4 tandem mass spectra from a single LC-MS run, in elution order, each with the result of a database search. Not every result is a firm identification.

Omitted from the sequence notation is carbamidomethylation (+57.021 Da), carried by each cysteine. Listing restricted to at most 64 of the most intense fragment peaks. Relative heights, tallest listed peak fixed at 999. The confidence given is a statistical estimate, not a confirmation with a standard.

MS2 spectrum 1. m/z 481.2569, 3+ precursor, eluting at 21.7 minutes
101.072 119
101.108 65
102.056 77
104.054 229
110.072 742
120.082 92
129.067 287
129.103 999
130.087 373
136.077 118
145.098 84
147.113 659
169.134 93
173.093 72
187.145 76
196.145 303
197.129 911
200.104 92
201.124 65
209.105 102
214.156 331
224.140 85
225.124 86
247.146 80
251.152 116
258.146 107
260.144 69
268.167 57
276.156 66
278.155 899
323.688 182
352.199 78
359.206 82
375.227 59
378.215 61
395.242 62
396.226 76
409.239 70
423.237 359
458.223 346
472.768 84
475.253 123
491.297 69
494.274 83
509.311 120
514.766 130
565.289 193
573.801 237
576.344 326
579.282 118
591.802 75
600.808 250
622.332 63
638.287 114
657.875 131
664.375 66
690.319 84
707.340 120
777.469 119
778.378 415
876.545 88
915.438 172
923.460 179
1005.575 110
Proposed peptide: QIATLHAQVSDMK
Match confidence: 0.99
Alternatives: none
Molecular formula: C61H104N18O20S | Mass error: +6.5 ppm | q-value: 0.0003
Labelled peaks: {"y1-H2O": 129.103, "y2": 278.155, "immonium H": 110.072, "y1": 147.113, "y7": 778.378, "y1-NH3": 130.087, "b8-H2O++": 423.237, "y8++": 458.223, "a2": 214.156, "y11++": 600.808, "b11-H2O++": 573.801, "immonium M": 104.054, "y10++": 565.289, "b6-H2O++": 323.688, "y8": 915.438, "y9++": 514.766, "precursor-H2O+++": 475.253, "y6": 707.340, "b5-H2O": 509.311, "a1": 101.072, "y5": 579.282, "internal LH": 251.152, "internal HA": 209.105, "internal AQ": 200.104, "b2-NH3": 225.124, "b2-H2O": 224.140, "b9-H2O++": 472.768, "internal AT-CO": 145.098, "y6-NH3": 690.319, "b7-H2O++": 359.206, "internal TLH": 352.199, "b4-H2O": 396.226, "y11-H2O++": 591.802, "internal AT": 173.093, "y2-H2O": 260.144, "b6": 664.375, "immonium K": 101.108}

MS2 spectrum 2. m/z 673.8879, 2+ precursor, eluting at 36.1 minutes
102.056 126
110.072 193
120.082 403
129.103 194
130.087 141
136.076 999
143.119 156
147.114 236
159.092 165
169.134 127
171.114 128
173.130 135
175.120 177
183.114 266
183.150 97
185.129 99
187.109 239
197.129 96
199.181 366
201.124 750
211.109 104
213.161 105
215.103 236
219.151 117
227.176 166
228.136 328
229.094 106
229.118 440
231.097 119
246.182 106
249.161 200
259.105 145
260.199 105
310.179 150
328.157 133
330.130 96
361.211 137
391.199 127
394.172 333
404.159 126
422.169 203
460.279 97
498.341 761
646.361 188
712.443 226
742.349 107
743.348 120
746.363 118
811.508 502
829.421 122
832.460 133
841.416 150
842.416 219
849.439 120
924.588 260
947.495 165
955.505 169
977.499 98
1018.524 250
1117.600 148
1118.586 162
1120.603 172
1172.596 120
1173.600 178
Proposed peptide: SGGGYIVVDPILR as its M+1 isotope
Match confidence: 0.75
Alternatives: none
Labelled peaks: {"immonium Y": 136.076, "y4": 498.341, "y7": 811.508, "a5": 394.172, "y8": 924.588, "y6": 712.443, "b5": 422.169, "y1": 175.120, "b4": 259.105, "internal GGYI": 391.199, "b5-H2O": 404.159}

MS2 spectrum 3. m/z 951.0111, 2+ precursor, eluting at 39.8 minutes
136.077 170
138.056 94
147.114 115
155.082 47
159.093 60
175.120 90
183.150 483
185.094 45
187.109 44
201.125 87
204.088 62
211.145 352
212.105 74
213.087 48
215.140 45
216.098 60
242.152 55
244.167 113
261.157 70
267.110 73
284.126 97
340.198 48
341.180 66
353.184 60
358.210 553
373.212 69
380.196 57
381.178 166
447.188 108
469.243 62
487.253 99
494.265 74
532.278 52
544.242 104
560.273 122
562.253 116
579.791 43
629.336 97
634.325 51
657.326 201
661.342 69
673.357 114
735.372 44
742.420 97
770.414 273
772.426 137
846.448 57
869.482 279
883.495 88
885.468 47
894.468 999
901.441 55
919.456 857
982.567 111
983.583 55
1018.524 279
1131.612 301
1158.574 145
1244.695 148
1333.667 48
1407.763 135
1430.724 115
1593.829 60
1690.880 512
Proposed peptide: LPPGEYIIVPSTFEPNK
Match confidence: 0.99
Alternatives: none
Molecular formula: C90H137N19O26 | Mass error: +5.0 ppm | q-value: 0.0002
Labelled peaks: {"y16++": 894.468, "y8": 919.456, "y3": 358.210, "y15": 1690.880, "a2": 183.150, "b2": 211.145, "y10": 1131.612, "y9": 1018.524, "b7": 770.414, "b6": 657.326, "immonium Y": 136.077, "internal PPGE": 381.178, "y11": 1244.695, "y12": 1407.763, "internal PGEYI": 560.273, "internal PSTFE": 562.253, "y1": 147.114, "internal PGEYII": 673.357, "b9": 982.567, "internal PGEY": 447.188, "internal PPGEY": 544.242, "y4": 487.253, "a6": 629.336, "a7": 742.420, "internal PGE": 284.126, "b8": 883.495, "internal PN": 212.105, "b5": 494.265, "y2": 261.157, "y3-NH3": 341.180, "y4-H2O": 469.243, "y14": 1593.829, "y8-H2O": 901.441, "y5": 634.325, "y3-H2O": 340.198, "y16-H2O++": 885.468, "internal PG": 155.082, "internal PS": 185.094, "y6": 735.372}

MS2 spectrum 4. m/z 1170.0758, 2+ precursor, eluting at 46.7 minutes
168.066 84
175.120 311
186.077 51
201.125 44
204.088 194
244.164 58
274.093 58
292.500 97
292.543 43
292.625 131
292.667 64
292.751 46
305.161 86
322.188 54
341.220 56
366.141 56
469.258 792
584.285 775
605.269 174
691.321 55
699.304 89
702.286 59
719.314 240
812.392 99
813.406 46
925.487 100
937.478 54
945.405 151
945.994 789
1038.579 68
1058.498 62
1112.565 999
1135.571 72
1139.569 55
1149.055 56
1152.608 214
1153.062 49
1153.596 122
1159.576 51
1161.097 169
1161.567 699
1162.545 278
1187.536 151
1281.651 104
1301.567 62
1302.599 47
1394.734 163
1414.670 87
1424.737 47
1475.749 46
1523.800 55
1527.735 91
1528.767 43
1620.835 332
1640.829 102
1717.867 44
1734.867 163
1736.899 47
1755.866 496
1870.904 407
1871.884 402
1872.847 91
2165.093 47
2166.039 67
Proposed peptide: DAFDRNPELENLLLDDFFR
Match confidence: 0.99
Alternatives: none
Molecular formula: C105H155N27O34 | Mass error: +6.0 ppm | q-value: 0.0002
Labelled peaks: {"y18++": 1112.565, "y3": 469.258, "y15++": 945.994, "y4": 584.285, "precursor-NH3++": 1161.567, "b15": 1755.866, "b16": 1870.904, "y13": 1620.835, "y1": 175.120, "b6": 719.314, "y9": 1152.608, "b5": 605.269, "y14": 1734.867, "y11": 1394.734, "b10": 1187.536, "b8": 945.405, "y10": 1281.651, "b14": 1640.829, "y7": 925.487, "y6": 812.392, "b13": 1527.735, "y5": 699.304, "b12": 1414.670, "y2-NH3": 305.161, "y9-NH3": 1135.571, "y8": 1038.579, "b9": 1058.498, "b11": 1301.567, "b6-NH3": 702.286, "internal NLL": 341.220, "a6": 691.321, "y12": 1523.800, "y2": 322.188, "y15-NH3++": 937.478, "y14-NH3": 1717.867}

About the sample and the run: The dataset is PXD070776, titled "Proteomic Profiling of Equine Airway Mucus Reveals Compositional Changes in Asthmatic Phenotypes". The biological source of the sample is Equus caballus. Alcian Blue precipitation of mucus from cell-free BALF, resolubilisation, dialysis, FASP with Lys-C/trypsin digestion, C18 StageTip desalting; nano-LC (PepMap C18, 50 cm) on Q Exactive HF, data-dependent top-15, label-free quantification. Sample conditions: material: airway mucus from bronchoalveolar lavage fluid; extract: Alcian Blue precipitated mucus pellet, FASP tryptic digest. Digest: trypsin. Acquisition: HCD on Q Exactive HF.